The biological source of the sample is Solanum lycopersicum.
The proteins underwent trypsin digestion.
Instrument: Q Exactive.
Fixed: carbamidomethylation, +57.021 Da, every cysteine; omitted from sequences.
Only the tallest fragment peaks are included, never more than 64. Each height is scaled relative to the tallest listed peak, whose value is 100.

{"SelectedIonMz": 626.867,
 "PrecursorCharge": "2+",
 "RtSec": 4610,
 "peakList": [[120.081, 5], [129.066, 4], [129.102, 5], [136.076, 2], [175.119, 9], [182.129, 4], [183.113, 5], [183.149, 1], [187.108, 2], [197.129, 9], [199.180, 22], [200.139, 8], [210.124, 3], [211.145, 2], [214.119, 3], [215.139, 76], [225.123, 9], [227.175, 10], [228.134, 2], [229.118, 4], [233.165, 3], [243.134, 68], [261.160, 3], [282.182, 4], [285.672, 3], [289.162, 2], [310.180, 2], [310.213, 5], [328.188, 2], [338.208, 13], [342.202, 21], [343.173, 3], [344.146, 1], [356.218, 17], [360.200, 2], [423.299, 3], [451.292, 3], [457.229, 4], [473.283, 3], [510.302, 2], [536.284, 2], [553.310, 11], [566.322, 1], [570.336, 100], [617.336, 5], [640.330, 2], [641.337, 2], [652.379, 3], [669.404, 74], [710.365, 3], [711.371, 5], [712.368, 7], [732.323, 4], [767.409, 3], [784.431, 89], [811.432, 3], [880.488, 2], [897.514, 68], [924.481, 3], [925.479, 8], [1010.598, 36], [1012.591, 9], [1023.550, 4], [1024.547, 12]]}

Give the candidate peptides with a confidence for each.
  EIIIDVPLANR - 99%

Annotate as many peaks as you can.
175.119,y1
183.149,int PL-CO
197.129,int VP
199.180,int II-CO
211.145,int PL
215.139,a2
225.123,b2-H2O
227.175,int II
229.118,int ID
243.134,b2
282.182,int PLA
285.672,y5 2+
289.162,y2
310.213,int VPL
328.188,int IDV
338.208,b3-H2O
342.202,int IID
343.173,y3-NH3
356.218,b3
360.200,y3
451.292,b4-H2O
473.283,y4
553.310,y5-NH3
566.322,b5-H2O
570.336,y5
652.379,y6-NH3
669.404,y6
767.409,y7-NH3
784.431,y7
880.488,y8-NH3
897.514,y8
1010.598,y9